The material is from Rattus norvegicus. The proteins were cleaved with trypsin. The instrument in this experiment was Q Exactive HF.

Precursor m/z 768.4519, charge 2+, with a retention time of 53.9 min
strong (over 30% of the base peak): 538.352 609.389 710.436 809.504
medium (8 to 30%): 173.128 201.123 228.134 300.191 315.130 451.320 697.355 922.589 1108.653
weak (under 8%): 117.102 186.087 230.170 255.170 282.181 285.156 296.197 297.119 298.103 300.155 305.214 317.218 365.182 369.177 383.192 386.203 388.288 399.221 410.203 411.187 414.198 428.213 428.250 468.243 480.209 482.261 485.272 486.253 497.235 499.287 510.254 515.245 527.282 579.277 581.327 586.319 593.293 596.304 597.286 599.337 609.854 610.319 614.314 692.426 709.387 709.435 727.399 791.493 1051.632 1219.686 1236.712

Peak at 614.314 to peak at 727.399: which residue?
The residue matching the gap of 113.085 is leucine or isoleucine (L/I), residue mass 113.084.

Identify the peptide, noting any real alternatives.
{"SLVQGELVTASK(+304.21)": 0.99}

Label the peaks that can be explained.
173.128 a(2) | 186.087 internal QG | 201.123 b(2) | 228.134 internal VQ | 282.181 b(3)-18 | 285.156 internal VQG | 297.119 internal QGE-18 | 300.155 internal GEL | 300.191 b(3) | 305.214 tag ion | 315.130 internal QGE | 399.221 internal GELV | 414.198 internal VQGE | 428.213 internal QGEL | 428.250 b(4) | 451.320 y(1) | 468.243 b(5)-17 | 485.272 b(5) | 538.352 y(2) | 586.319 a(6) | 596.304 b(6)-18 | 597.286 b(6)-17 | 609.389 y(3) | 609.854 y(9)-18(2+) | 614.314 b(6) | 692.426 y(4)-18 | 709.387 b(7)-18 | 710.436 y(4) | 727.399 b(7) | 791.493 y(5)-18 | 809.504 y(5) | 922.589 y(6) | 1051.632 y(7) | 1108.653 y(8) | 1219.686 y(9)-17 | 1236.712 y(9)

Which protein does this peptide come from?
Alpha-adducin (Add1, Q63028), residues 532 to 543.

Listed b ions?
b2, b3, b4, b5, b6 and b7.

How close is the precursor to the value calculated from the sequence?
The calculated m/z is 768.4518, so the error is +0.1 ppm.

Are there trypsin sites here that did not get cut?
Missed cleavages: none.